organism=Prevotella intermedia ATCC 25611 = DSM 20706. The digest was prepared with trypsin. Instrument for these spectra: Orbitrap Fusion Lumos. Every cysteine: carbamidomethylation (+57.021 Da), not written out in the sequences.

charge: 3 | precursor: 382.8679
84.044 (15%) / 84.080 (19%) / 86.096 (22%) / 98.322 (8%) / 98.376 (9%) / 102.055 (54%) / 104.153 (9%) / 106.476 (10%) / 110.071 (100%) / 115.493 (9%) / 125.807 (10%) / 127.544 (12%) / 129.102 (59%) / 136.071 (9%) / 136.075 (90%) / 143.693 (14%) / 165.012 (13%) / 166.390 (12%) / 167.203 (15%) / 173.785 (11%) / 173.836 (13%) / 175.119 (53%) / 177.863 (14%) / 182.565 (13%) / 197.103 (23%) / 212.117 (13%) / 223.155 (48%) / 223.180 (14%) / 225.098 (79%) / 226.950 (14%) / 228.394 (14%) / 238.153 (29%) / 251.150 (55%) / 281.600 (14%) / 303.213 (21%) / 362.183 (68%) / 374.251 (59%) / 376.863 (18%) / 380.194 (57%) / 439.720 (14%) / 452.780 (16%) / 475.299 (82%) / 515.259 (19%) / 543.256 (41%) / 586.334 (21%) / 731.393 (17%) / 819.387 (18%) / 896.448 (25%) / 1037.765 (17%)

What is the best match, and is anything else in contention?
HIEYETAKR [99%]

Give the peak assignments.
84.044 immonium E-H2O, 84.080 immonium K-NH3, 86.096 immonium L/I, 102.055 immonium E, 110.071 immonium H, 136.075 immonium Y, 175.119 y1, 223.155 a2, 238.153 y4(2+), 251.150 b2, 303.213 y2, 362.183 b3-H2O, 374.251 y3, 376.863 parent-H2O(3+), 380.194 b3, 439.720 y7-H2O(2+), 475.299 y4, 515.259 a4, 543.256 b4, 586.334 y5-H2O, 896.448 y7